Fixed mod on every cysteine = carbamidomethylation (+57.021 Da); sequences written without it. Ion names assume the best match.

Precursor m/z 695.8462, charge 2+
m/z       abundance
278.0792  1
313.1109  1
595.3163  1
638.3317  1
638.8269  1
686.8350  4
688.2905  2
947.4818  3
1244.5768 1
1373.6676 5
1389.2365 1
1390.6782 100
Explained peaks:
y(8): 947.4818
y(11)^2 +SQL: 638.3317
b(11): 1244.5768
b(3)-H2O: 313.1109
precursor-H2O^2: 686.8350
precursor: 1390.6782
Possible peptides:
  DSQLGSREEELK [0.90]
Molecular formula: C56H95N17O24
Mass error: +3.1 ppm
Bonds covered: 3 of 11
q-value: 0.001
From protein: Spindle pole body component 110 (SPC110, P32380)
Organism: Saccharomyces cerevisiae
Observed mass: 1389.678 Da

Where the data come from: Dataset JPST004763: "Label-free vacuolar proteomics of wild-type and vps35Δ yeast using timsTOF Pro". The sample comes from Saccharomyces cerevisiae. Vacuoles were isolated from wild-type and vps35 deletion Saccharomyces cerevisiae grown to stationary phase and analysed by label-free proteomics. The aim was to identify retromer cargoes that accumulate in vacuoles when the retromer subunit Vps35 is missing. Sample details: strain: BY4741; material: isolated vacuoles; genotype: vps35 deletion; time: stationary phase. Protease: trypsin. Spectrometer: timsTOF Pro.